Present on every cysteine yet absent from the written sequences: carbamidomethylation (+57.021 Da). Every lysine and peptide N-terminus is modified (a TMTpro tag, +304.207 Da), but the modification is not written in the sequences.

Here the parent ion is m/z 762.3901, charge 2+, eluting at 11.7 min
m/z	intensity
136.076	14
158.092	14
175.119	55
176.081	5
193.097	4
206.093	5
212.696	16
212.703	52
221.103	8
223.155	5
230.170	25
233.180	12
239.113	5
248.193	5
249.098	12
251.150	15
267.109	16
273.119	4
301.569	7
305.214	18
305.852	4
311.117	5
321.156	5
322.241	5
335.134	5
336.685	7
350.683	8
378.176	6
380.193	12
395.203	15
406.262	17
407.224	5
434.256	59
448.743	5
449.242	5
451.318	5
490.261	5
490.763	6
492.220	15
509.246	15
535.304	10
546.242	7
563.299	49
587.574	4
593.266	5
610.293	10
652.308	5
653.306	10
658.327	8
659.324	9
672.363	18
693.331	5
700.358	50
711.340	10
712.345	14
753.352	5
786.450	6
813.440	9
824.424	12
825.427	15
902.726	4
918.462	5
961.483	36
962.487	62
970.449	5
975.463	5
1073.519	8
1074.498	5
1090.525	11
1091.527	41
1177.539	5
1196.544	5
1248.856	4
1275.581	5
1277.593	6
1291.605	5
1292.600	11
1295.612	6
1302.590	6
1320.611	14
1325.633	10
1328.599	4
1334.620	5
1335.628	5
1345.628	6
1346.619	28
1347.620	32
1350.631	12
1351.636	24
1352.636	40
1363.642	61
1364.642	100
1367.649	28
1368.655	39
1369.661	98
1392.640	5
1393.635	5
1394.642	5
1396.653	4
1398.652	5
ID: EEHLTTNGYR, 99%
PTMs: only the fixed ones; Share of listed intensity explained: 32%; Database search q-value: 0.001; From protein: Sortilin (Sort1, O54861); Position in protein: 705-714; Taxon: Rattus norvegicus; Stretches of unproven order: G8-Y9
Marked peaks:
136.076 → Y immonium
158.092 → y1-17
175.119 → y1
273.119 → internal TNG
305.214 → intact tag
321.156 → y2-17
335.134 → internal NGY
378.176 → y3-17
380.193 → internal EHL
395.203 → y3
406.262 → a1
434.256 → b1
448.743 → b5-18^2
449.242 → b5-18^2 isotope
492.220 → y4-17
509.246 → y4
535.304 → a2
563.299 → b2
593.266 → y5-17
610.293 → y5
672.363 → a3
693.331 → y6-18
700.358 → b3
711.340 → y6
813.440 → b4
824.424 → y7
961.483 → y8
1090.525 → y9

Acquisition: The sample comes from Rattus norvegicus. The digest was prepared with trypsin. MS2 spectra: HCD, acquired on Orbitrap Fusion.